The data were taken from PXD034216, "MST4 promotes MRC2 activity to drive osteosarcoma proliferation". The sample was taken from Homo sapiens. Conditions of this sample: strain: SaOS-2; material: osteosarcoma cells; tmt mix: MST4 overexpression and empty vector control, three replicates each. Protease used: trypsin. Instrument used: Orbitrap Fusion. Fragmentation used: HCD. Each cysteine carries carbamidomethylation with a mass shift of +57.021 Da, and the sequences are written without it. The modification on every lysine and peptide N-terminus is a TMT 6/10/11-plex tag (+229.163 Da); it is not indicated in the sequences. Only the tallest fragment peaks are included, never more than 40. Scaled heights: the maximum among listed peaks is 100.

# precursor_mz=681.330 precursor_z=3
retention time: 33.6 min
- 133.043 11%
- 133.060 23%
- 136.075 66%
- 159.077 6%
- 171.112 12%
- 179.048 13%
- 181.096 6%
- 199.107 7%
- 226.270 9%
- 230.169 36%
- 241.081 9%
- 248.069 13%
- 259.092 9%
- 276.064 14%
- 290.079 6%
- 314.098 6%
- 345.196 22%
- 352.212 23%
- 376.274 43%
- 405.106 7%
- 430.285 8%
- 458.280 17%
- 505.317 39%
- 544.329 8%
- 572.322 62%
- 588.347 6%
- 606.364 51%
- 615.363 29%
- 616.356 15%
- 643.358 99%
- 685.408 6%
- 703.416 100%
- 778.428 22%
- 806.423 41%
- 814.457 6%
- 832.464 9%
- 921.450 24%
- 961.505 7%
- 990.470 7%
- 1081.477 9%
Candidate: DINAYN[+0.9840]CEEPTEK
Match confidence: 99%
Other candidates: none close
Modifications: deamidation on N6
Calculated monoisotopic mass: 2040.9716 Da
Matched intensity: 90%
Cleavages seen: 12 of 12
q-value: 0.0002
Stretches of unproven order: none
Identified fragments: imm C(cam) at 133.043 | imm Y at 136.075 | int PT-CO at 171.112 | int PT-H2O at 181.096 | int PT at 199.107 | intact tag at 230.169 | int EE-H2O at 241.081 | int N[+0.9840]C-CO at 248.069 | int EE at 259.092 | int N[+0.9840]C at 276.064 | int CE at 290.079 | b1 at 345.196 | y4++ at 352.212 | y1 at 376.274 | int N[+0.9840]CE at 405.106 | a2 at 430.285 | b2 at 458.280 | y2 at 505.317 | a3 at 544.329 | b3 at 572.322 | y3 at 606.364 | a4 at 615.363 | b4 at 643.358 | y4-H2O at 685.408 | y4 at 703.416 | a5 at 778.428 | b5 at 806.423 | y5 at 832.464 | b6 at 921.450 | y6 at 961.505 | b7 at 1081.477